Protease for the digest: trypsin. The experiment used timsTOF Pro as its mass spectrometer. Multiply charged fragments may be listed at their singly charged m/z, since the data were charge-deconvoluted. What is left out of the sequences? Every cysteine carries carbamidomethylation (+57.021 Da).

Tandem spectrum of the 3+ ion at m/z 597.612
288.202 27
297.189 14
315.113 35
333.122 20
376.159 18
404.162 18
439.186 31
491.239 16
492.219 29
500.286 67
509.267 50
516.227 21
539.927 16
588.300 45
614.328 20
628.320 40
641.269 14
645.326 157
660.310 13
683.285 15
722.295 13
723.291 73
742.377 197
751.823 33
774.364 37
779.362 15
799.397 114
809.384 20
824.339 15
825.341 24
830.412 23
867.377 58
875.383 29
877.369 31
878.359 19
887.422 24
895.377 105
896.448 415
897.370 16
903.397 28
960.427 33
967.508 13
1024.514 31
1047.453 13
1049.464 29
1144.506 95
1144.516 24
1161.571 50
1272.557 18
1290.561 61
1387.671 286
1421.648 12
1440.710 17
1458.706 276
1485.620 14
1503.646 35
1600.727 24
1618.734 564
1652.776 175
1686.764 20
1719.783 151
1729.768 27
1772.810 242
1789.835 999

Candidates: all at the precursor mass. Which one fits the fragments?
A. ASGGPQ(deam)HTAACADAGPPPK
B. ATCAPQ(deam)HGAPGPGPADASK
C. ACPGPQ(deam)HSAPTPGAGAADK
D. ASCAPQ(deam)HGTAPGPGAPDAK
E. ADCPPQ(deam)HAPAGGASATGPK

Answer: B

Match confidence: 0.95
Annotated peaks:
ion	m/z
y6	588.300
y7 +G	645.326
y8 +P	742.377
y9 +G	799.397
y10 +P	896.448
y12 +GA	1024.514
y13 +H	1161.571
y15 +PQ(deam)	1387.671
y16 +A	1458.706
y17 +C	1618.734
y18 +T	1719.783
b3 +ATC	333.122
b4 +A	404.162
b8	824.339
b9 +A	895.377
b11 +PG	1049.464
y16-H2O	1440.710
y17-H2O	1600.727
b3-H2O	315.113
b9-H2O	877.369
b9-NH3	878.359
b9-H2O^2	439.186
b11-H2O^2	516.227
a9	867.377
int(PQ(deam)HGA)	492.219